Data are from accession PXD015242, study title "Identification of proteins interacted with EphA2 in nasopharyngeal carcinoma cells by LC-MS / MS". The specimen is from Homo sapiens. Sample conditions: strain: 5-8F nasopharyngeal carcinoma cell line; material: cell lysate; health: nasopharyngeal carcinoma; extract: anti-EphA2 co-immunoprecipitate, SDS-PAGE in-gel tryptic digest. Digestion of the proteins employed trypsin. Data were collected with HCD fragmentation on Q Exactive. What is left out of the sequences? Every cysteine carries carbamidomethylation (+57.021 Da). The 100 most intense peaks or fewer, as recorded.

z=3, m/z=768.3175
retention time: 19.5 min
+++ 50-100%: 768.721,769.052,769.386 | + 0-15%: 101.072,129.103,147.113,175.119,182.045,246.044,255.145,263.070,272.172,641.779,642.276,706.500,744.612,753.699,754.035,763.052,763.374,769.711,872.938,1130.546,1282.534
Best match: DM(ox)AECSTPLPEDCSPTHSPR - 0.60; alternatively another sequence or form - 0.40
Measured neutral mass: 2301.931 Da
Fragment assignments:
263.070 b2
642.276 y11++ isotope
641.779 y11++
255.145 y2-NH3
1282.534 y11
272.172 y2
175.119 y1